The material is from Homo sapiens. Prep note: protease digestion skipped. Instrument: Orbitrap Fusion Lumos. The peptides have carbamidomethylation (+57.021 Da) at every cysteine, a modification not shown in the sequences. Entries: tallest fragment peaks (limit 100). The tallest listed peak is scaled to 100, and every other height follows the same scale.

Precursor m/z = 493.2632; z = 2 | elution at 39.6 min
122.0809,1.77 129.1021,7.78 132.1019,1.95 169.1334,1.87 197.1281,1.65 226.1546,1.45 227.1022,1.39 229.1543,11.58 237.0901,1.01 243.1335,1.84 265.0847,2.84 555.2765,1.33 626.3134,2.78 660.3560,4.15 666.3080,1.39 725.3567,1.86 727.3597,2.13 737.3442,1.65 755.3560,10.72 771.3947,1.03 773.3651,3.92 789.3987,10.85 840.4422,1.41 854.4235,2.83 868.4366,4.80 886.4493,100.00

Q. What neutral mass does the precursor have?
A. 984.512 Da, the result of (m/z minus 1.00728) times 2.

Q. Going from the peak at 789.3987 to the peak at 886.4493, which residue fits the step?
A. Gap: 97.0506 | Match: proline (P) | Residue mass: 97.0528

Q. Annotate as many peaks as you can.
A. 132.1019 (y1+ +L), 660.3560 (y6+), 789.3987 (y7+ +E), 886.4493 (y8+ +P), 197.1281 (b2+ +VP), 854.4235 (b8+), 243.1335 (y2-H2O+), 771.3947 (y7-H2O+), 868.4366 (y8-H2O+), 169.1334 (a2+), 227.1022 (internal-PE), 555.2765 (internal-PEEKA), 626.3134 (internal-PEEKAA)

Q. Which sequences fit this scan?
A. VPEEKAAEL
Probability: 99%
Alternatives: -

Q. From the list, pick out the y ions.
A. y1, y6, y7 and y8.